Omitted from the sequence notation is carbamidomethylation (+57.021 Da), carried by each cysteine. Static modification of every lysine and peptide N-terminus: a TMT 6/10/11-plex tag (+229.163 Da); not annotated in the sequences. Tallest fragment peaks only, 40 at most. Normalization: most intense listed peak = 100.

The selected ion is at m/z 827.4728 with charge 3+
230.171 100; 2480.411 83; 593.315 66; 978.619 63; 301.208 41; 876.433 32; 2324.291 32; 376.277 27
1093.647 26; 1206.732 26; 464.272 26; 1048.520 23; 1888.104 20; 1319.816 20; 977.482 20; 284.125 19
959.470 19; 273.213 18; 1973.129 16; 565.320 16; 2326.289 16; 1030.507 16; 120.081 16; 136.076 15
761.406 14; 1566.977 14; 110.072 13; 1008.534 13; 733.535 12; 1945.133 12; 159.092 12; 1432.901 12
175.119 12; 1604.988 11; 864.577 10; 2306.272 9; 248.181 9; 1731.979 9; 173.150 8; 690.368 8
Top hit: AYEPADTALLLDNMKK
Match probability: 99%
Elemental formula: C103[13C]12H189N22[15N]3O32S | Precursor mass error: +0.0 ppm | Intensity explained: 80% | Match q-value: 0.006 | Source protein: Anterior gradient protein 2 homolog (AGR2, O95994) | Location: 151-166 | Organism: Homo sapiens | Order not fixed by the main ion series: none
Peak labels: y1 at 376.277, y2 at 733.535, y3 at 864.577, y4 at 978.619, y5 at 1093.647, y6 at 1206.732, y7 at 1319.816, y8 at 1432.901, y10 at 1604.988, y13 at 1888.104, b1 at 301.208, b2 at 464.272, b3 at 593.315, b4 at 690.368, b5 at 761.406, b6 at 876.433, b7 at 977.482, b8 at 1048.520, b7-H2O at 959.470, b8-H2O at 1030.507, a1 at 273.213, a3 at 565.320, precursor at 2480.411, int. PAD at 284.125, Imm-Y at 136.076, intact tag at 230.171

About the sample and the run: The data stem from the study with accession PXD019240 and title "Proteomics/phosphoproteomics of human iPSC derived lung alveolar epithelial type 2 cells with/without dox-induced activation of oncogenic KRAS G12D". Organism(s): Homo sapiens. The sample: strain: iPSC line with NKX2-1 GFP and SFTPC tdTomato reporters; material: iPSC-derived alveolar epithelial type 2 cells; genotype: doxycycline-inducible KRAS G12D in AAVS1; extract: whole proteome; tmt mix: doxycycline vs vehicle. The enzyme used for digestion was trypsin. Instrument used: Q Exactive HF-X. Multiply charged fragments may be listed at their singly charged m/z, since the data were charge-deconvoluted.